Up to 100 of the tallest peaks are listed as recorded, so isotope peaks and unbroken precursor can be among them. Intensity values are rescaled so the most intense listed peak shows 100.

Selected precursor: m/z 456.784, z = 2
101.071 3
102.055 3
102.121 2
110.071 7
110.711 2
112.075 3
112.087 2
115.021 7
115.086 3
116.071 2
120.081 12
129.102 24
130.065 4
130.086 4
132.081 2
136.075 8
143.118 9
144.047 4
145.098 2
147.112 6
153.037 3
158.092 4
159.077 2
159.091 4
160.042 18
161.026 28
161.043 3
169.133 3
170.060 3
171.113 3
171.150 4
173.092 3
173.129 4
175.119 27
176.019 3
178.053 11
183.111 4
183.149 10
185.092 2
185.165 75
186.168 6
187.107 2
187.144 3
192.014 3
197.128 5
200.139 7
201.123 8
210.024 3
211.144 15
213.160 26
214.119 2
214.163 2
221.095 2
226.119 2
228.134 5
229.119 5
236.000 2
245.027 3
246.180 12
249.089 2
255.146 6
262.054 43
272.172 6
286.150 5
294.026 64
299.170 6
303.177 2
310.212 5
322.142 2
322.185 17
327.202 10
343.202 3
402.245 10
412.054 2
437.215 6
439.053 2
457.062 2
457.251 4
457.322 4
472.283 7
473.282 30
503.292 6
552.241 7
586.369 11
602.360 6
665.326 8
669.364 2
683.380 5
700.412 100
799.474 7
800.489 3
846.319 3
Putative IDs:
1. LVNLAVQR [very strong, 99%]
PTMs: none | Calculated mass: 911.5553 Da | Explained intensity: 40% | Backbone bonds with an ion: 7 of 7 | Measured neutral mass: 911.553 Da | Residues whose order the peaks leave open: none
Explained peaks: y1+ 175.119 | y2+ 303.177 | y3+ 402.245 | y4+ 473.282 | y5+ 586.369 | y6+ 700.412 | y7+ 799.474 | b2+ 213.160 | b3+ 327.202 | y1-NH3+ 158.092 | y2-NH3+ 286.150 | y6-NH3+ 683.380 | a2+ 185.165 | int NLA 299.170 | immonium Q 101.071 | immonium R-NH3 112.087 | a2+ iso1 186.168 | b2+ iso1 214.163

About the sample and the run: Digested with trypsin. Mass spectrometer used: Orbitrap Fusion. Note that fragments of known charge are reported as if singly charged.